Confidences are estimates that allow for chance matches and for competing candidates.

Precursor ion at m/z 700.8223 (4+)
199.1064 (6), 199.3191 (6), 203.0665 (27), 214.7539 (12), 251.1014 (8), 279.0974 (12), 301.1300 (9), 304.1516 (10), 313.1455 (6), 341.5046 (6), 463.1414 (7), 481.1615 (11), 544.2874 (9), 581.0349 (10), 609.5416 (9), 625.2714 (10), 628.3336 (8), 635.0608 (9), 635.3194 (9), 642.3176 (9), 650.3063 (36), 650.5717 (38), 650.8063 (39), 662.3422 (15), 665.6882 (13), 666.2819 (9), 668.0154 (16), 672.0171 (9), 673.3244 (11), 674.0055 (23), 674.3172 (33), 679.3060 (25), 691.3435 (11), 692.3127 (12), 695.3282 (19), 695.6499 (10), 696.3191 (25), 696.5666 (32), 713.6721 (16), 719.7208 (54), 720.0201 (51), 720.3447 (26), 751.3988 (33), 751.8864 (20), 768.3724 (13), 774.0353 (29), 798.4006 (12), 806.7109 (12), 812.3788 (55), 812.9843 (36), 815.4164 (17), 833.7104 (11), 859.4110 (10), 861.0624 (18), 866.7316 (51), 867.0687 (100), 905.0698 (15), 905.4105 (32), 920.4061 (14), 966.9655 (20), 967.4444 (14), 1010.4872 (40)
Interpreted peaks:
| m/z | ion |
|---|---|
| 304.1516 | y3 |
| 751.3988 | y13(2+) |
| 815.4164 | y14(2+) |
| 966.9655 | y17(2+) |
| 1010.4872 | y18(2+) |
| 674.0055 | y18(3+) |
| 774.0353 | y20(3+) |
| 812.3788 | y21(3+) |
| 609.5416 | y21(4+) |
| 650.3063 | y22(4+) |
| 905.0698 | y23(3+) |
| 203.0665 | b2 |
| 481.1615 | b4 |
| 866.7316 | b22(3+) |
| 463.1414 | b4-18 |
| 696.3191 | p-18(4+) |
| 696.5666 | p-17(4+) |
| 867.0687 | b22(3+) iso1 |
| 905.4105 | y23(3+) iso1 |
Likeliest peptide: SDYDYHSSSEKLKERPSSREDTPS (fairly high)
PTMs: none
Elemental formula: C116H178N34O47
Mass error: +0.6 ppm
Share of listed intensity explained: 45%
Cleavages seen: 10 of 23
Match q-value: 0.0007
From protein: Tight junction protein 2 (TJP2, Q9UDY2)
Location: 424-447
Order taken from the database: Y5-H6, S8-E10, L12-D21, P23-S24

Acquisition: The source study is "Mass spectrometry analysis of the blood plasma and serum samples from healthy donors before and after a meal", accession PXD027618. This sample is of Homo sapiens origin. Healthy donors gave serum before a meal and 3, 5, 7 and 9 h after a meal to follow how microbiota-derived (non-human) peptides in the bloodstream change over time after food intake. Serum peptidomes were searched against a combined human and human-microbiota protein database. Conditions of this sample: material: blood serum; clinical group: healthy; extract: endogenous peptides (below 10 kDa ultrafiltrate, C18 desalted). Protease treatment was omitted before the peptides were measured. Spectra were acquired on Q Exactive HF.